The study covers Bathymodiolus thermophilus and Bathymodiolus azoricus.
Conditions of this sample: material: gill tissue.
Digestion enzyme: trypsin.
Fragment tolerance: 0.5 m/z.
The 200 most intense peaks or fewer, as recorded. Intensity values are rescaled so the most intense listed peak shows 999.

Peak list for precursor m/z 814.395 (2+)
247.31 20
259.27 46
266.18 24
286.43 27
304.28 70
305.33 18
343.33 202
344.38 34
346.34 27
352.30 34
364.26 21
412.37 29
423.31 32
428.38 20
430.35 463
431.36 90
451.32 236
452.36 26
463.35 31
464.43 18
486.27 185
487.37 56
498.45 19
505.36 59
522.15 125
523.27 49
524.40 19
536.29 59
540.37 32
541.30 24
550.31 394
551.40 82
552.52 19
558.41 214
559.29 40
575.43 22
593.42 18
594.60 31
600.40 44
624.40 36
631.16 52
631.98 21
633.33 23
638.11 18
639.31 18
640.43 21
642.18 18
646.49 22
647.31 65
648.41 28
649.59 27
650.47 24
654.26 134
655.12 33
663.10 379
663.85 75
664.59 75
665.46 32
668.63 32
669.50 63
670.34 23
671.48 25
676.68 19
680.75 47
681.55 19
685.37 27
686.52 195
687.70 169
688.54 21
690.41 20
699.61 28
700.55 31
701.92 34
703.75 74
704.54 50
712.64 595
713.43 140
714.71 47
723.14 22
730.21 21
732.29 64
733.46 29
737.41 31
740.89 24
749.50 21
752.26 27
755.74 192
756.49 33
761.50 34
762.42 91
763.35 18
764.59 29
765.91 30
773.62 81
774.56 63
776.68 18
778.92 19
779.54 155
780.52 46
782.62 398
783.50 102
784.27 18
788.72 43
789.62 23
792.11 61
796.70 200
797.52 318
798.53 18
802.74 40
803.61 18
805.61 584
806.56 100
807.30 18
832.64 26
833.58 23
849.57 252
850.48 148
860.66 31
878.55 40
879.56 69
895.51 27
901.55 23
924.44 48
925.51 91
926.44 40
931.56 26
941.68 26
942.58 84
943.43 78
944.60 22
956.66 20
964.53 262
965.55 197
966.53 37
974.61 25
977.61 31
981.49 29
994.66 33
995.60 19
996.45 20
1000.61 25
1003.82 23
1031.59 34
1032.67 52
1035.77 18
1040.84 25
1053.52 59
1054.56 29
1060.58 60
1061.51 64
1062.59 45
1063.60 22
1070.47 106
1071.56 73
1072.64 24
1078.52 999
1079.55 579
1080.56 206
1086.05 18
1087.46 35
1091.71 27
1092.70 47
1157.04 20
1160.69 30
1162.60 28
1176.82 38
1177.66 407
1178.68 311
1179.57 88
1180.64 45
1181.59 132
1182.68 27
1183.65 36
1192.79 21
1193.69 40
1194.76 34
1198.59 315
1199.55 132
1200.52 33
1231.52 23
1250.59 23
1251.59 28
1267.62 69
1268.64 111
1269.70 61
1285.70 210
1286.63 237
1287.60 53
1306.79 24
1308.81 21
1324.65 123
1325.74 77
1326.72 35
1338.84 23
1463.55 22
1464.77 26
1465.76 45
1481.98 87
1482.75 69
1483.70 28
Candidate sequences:
  GFVM(ox)VNDYQQSPVK, 0.99
Modifications: oxidation on M4
Elemental formula: C72H110N18O23S
Share of listed intensity explained: 56%
Cleavages seen: 10 of 13
Precursor neutral mass: 1626.775 Da
Order not shown by the fragments: G1-F2, P12-K14
Matched peaks: 304.28 = b3, 343.33 = y3, 412.37 = y4-18, 423.31 = a4, 430.35 = y4, 431.36 = y4 isotope, 451.32 = b4, 452.36 = b4 isotope, 550.31 = b5, 551.40 = b5 isotope, 558.41 = y5, 559.29 = y5 isotope, 647.31 = b6-17, 648.41 = b6-17 isotope, 663.10 = y11^2+, 686.52 = y6, 712.64 = y12^2+, 761.50 = b7-18, 762.42 = b7-17, 763.35 = b7-17 isotope, 779.54 = b7, 780.52 = b7 isotope, 805.61 = prec-18^2+, 849.57 = y7, 850.48 = y7 isotope, 924.44 = b8-18, 925.51 = b8-17, 926.44 = b8-17 isotope, 942.58 = b8, 964.53 = y8, 965.55 = y8 isotope, 1053.52 = b9-17, 1054.56 = b9-17 isotope, 1060.58 = y9-18, 1070.47 = b9, 1071.56 = b9 isotope, 1078.52 = y9, 1079.55 = y9 isotope, 1177.66 = y10, 1178.68 = y10 isotope, 1181.59 = b10-17, 1182.68 = b10-17 isotope, 1198.59 = b10, 1199.55 = b10 isotope, 1267.62 = b11-18, 1268.64 = b11-17, 1269.70 = b11-17 isotope, 1285.70 = b11, 1324.65 = y11, 1325.74 = y11 isotope, 1464.77 = b13-17